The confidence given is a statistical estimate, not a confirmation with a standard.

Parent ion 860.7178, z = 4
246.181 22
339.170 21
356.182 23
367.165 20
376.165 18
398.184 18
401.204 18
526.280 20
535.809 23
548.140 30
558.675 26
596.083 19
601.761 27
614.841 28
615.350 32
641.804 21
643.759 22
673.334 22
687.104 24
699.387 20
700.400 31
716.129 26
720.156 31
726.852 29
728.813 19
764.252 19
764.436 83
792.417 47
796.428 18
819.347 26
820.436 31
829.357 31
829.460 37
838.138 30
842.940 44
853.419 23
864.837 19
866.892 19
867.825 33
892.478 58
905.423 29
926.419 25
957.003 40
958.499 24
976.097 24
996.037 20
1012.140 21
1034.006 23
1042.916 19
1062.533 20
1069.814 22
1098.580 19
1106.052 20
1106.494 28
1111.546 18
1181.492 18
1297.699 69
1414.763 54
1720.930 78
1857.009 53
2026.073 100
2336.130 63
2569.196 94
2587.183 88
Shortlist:
- LLVRPHAPDATGSVLEVTPASAGWTHVGFQVVK, 90%
Chemical formula: C157H247N43O44 | Calculated monoisotopic mass: 3438.8412 Da | Error: +0.3 ppm | Explained intensity: 33% | Bond coverage: 9 of 32 | Source protein: Myo-inositol catabolism protein IolB (iolB, A0A0H3C7W4) | Taxon: Caulobacter vibrioides | Observed mass: 3438.842 Da | Order not fixed by the main ion series: L1-A10, T11-G12, S13-V14, P19-V31
Annotated peaks: 2026.073 y19; 764.436 b15(2+); 1297.699 b13-18; 892.478 y17(2+); 1414.763 b14; 1857.009 b18; 792.417 y15(2+); 842.940 y16(2+); 957.003 y18(2+); 820.436 b16-17(2+); 614.841 b12(2+); 535.809 b10(2+); 246.181 y2; 699.387 b14-17(2+); 1098.580 b32(3+)

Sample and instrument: The sample was obtained from Caulobacter vibrioides NA1000. Recorded for this sample: strain: NA1000; material: whole cells. For digestion, trypsin was used. Acquired on timsTOF Pro.